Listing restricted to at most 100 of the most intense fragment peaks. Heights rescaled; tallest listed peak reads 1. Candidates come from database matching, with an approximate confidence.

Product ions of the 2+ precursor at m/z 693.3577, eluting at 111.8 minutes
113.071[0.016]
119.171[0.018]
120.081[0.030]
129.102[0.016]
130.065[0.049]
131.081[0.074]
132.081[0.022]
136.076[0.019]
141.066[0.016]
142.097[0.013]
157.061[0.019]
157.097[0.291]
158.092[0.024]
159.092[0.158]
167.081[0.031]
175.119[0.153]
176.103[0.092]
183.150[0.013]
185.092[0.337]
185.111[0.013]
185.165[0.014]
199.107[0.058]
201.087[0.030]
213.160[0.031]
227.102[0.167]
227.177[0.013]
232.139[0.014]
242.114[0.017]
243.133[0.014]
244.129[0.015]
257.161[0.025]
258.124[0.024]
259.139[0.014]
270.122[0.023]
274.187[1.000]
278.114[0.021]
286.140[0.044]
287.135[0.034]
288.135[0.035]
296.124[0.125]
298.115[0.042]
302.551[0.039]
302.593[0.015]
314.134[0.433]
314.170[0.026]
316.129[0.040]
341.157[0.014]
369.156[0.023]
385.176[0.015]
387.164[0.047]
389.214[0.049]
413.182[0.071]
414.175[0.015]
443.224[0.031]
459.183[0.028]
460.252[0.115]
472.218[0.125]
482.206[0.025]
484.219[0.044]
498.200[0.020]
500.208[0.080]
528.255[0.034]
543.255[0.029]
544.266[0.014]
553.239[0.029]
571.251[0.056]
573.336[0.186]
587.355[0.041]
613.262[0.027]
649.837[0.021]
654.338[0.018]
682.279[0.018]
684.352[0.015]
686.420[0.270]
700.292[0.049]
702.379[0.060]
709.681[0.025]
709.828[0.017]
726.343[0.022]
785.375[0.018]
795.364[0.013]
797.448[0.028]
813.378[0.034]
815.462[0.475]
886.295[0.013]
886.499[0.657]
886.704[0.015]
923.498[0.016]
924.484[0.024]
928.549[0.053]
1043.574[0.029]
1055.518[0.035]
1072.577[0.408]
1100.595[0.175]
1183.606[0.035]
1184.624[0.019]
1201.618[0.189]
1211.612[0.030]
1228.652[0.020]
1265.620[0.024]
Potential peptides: {"SPEWAELIADVR": 0.99}
Modified residues: none | Molecular formula: C62H96N16O20 | Monoisotopic mass: 1384.6987 Da | Explained intensity: 81% | From protein: Uncharacterized protein (GEV33_006484, A0A8J6LE66) | Residues: 65-76 | Organism: Tenebrio molitor | Neutral mass: 1384.701 Da | Residues the ladder does not order: none
Matched peaks:
| m/z | ion |
|---|---|
| 157.097 | a2+ |
| 158.092 | y1-NH3+ |
| 159.092 | imm(W) |
| 167.081 | b2-H2O+ |
| 175.119 | y1+ |
| 185.092 | b2+ |
| 199.107 | int. PE-CO |
| 201.087 | int. AE |
| 227.102 | int. PE |
| 227.177 | int. LI |
| 243.133 | int. EL |
| 257.161 | y2-NH3+ |
| 258.124 | int. WA |
| 274.187 | y2+ |
| 286.140 | a3+ |
| 288.135 | int. EW-CO |
| 296.124 | b3-H2O+ |
| 314.134 | b3+ |
| 314.170 | int. AEL |
| 316.129 | int. EW |
| 369.156 | int. EWA-H2O |
| 387.164 | int. EWA |
| 389.214 | y3+ |
| 413.182 | int. PEW |
| 443.224 | y4-NH3+ |
| 460.252 | y4+ |
| 472.218 | a4+ |
| 482.206 | b4-H2O+ |
| 484.219 | int. PEWA |
| 500.208 | b4+ |
| 543.255 | a5+ |
| 553.239 | b5-H2O+ |
| 571.251 | b5+ |
| 573.336 | y5+ |
| 613.262 | int. PEWAE |
| 649.837 | y11++ |
| 682.279 | b6-H2O+ |
| 684.352 | precursor-H2O++ |
| 686.420 | y6+ |
| 700.292 | b6+ |
| 726.343 | int. PEWAEL |
| 795.364 | b7-H2O+ |
| 797.448 | y7-H2O+ |
| 813.378 | b7+ |
| 815.462 | y7+ |
| 886.499 | y8+ |
| 1072.577 | y9+ |
| 1183.606 | y10-H2O+ |
| 1201.618 | y10+ |

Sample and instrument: Sample from Tenebrio molitor. Recorded for this sample: material: ovary; time: 1 days post-eclosion. Peptides were generated by digestion with trypsin. Fragmentation: HCD; instrument: Q Exactive HF.